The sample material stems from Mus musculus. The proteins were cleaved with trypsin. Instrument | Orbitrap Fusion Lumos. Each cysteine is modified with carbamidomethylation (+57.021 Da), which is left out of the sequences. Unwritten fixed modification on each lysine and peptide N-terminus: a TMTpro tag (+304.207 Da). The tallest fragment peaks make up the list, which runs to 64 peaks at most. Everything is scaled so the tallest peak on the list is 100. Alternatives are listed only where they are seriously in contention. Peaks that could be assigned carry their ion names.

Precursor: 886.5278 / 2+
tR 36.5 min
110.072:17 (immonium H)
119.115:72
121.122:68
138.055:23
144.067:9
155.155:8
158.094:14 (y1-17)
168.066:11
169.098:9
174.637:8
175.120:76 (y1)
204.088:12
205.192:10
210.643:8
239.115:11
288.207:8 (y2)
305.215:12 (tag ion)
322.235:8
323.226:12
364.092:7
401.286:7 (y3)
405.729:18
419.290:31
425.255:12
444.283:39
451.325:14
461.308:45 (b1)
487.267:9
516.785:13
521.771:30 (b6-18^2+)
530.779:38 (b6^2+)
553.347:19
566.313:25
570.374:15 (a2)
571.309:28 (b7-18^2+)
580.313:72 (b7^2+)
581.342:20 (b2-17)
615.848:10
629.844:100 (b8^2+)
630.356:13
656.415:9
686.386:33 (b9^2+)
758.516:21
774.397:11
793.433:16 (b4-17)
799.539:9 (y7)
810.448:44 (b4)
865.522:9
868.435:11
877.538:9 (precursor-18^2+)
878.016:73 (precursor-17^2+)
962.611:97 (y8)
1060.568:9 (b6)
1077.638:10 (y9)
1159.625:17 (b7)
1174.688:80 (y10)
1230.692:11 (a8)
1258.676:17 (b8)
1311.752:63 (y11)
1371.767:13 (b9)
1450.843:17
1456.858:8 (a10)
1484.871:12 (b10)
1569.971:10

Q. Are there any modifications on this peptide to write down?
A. No modification to report.

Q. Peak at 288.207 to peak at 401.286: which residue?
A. Delta = 113.079; match: leucine or isoleucine (L/I) (residue mass 113.084).

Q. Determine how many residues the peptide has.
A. Peptide length = 12 residues.

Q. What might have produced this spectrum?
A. RHPDYSVVLLLR [high, 90%]

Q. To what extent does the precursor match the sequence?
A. theoretical_mz=886.5287; error=-1.1 ppm.

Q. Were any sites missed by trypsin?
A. The chain stayed uncut after R1, which makes 1.